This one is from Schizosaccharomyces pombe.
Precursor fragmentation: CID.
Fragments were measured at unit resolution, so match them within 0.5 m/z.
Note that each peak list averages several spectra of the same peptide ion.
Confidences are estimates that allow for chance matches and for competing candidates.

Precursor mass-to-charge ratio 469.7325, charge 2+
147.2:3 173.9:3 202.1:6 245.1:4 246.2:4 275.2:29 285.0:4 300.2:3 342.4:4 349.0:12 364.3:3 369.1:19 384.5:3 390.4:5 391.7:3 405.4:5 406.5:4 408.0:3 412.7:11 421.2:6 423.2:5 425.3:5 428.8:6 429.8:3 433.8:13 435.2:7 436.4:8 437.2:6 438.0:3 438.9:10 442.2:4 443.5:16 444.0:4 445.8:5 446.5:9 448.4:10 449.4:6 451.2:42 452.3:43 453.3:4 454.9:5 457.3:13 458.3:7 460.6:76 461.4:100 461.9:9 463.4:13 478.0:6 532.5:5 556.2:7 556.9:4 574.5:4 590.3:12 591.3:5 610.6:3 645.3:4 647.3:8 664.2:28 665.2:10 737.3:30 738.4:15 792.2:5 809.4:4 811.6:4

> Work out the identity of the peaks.
y1 +K at 147.2, y2 +K at 275.2, y5 +EAD at 590.3, y6 +F at 737.3, y6^2 at 369.1, y7^2 +S at 412.7, b2 +NS at 202.1, b3 +F at 349.0, b6 +EAD at 664.2, b6-NH3 at 647.3, prec-H2O^2 at 460.6, y5 iso1 at 591.3, b6 iso1 at 665.2, y6 iso1 at 738.4

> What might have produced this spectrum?
NSFEADKK 0.99

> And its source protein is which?
PIGF/3-ketodihydrosphingosine reductase fusion protein (SPCC1450.15, Q9Y7P2), residues 7 to 14.